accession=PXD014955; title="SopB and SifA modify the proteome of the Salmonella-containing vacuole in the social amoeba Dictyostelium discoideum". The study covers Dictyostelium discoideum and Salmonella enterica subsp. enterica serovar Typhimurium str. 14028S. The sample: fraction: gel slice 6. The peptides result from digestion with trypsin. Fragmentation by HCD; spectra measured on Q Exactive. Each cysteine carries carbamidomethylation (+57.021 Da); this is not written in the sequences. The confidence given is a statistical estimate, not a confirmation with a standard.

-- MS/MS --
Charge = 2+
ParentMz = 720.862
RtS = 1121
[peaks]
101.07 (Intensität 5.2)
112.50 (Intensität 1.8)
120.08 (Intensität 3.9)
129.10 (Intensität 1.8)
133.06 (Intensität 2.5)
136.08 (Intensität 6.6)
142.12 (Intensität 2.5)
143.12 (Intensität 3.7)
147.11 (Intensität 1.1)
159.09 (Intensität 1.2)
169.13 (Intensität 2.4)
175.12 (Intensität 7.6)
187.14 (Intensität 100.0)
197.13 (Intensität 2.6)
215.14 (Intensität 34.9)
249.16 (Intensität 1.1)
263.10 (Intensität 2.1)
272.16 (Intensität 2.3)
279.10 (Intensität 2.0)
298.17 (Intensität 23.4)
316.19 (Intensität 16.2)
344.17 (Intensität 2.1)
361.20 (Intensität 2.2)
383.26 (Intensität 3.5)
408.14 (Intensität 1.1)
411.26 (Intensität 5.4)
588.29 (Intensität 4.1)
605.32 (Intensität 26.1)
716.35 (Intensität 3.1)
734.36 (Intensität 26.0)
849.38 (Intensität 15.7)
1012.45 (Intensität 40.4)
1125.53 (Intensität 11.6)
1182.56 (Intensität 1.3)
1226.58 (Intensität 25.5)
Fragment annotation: y1 +R at 175.12, y2 +W at 361.20, y4 +PF at 605.32, y5 +E at 734.36, y6 +D at 849.38, y7 +Y at 1012.45, y8 +I at 1125.53, y9 +T at 1226.58, b2 +TI at 215.14, b3 +T at 316.19, y2-NH3 at 344.17, y4-NH3 at 588.29, y5-H2O at 716.35, b2-H2O at 197.13, b3-H2O at 298.17, b4-H2O at 411.26, a2 at 187.14, internal-YD at 279.10, internal-YDE at 408.14, imm. F at 120.08, imm. Y at 136.08, imm. W at 159.09
Top hit: TITIYDEPFWR, 0.99
Mods: none; Intensity explained: 92%; Bond coverage: 8 of 10; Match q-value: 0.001; Protein match: Probable flavin-containing monoamine oxidase A (maoA, Q54IT3); Location: 297-307; Species: Dictyostelium discoideum; Precursor neutral mass: 1439.709 Da; Residues whose order the peaks leave open: T1-I2, P8-F9